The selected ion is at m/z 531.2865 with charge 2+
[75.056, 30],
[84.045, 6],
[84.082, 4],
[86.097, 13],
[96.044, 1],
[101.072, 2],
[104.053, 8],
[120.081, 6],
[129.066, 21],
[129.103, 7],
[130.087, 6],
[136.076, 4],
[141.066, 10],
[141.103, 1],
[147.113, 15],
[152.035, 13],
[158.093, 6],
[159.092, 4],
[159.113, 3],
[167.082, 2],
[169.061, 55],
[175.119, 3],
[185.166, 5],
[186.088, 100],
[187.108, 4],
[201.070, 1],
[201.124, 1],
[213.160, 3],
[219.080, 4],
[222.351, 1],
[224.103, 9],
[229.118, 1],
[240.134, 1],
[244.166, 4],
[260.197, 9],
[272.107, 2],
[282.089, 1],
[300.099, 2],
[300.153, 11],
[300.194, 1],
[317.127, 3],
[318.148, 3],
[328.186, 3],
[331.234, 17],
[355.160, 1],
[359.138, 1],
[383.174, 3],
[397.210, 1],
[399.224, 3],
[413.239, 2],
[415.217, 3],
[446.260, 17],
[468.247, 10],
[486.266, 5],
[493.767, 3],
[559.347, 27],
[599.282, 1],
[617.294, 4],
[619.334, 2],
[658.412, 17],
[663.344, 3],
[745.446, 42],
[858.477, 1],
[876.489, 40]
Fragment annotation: 147.113 = y1, 260.197 = y2, 331.234 = y3, 446.260 = y4, 559.347 = y5, 658.412 = y6, 745.446 = y7, 876.489 = y8, 186.088 = b2, 317.127 = b3, 129.103 = y1-H2O, 130.087 = y1-NH3, 858.477 = y8-H2O, 493.767 = y9-H2O 2+, 169.061 = b2-NH3, 300.099 = b3-NH3, 599.282 = b6-NH3, 158.093 = a2, 159.113 = SV-CO internal, 185.166 = VL-CO internal, 187.108 = SV internal, 201.070 = MS-H2O internal, 201.124 = LD-CO internal, 213.160 = VL internal, 219.080 = MS internal, 229.118 = LD internal, 300.153 = LDA internal, 300.194 = SVL internal, 318.148 = MSV internal, 328.186 = VLD internal, 399.224 = VLDA internal, 413.239 = LDAL internal, 415.217 = SVLD internal, 84.045 = immonium Q-NH3, 84.082 = immonium K-NH3, 86.097 = immonium L/I, 101.072 = immonium Q, 104.053 = immonium M
Call: GQMSVLDALK
Assignment confidence: 99%
Modified residues: none; Precursor mass error: -0.2 ppm; Taxon: Sordaria macrospora; Observed mass: 1060.558 Da; Stretches of unproven order: G1-Q2

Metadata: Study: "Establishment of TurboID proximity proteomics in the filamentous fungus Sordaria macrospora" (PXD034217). Organism: Sordaria macrospora. The sample: material: mycelium; medium: Sordaria Westergaard's medium with 50 nM biotin and 40 mg/L arginine; time: 4 days growth; treatment: biotin boost 10 µM, 30 min; extract: biotin affinity purification (Strep-Tactin). The proteins underwent trypsin digestion. Data were collected on Q Exactive HF. Note that fragments of known charge are reported as if singly charged.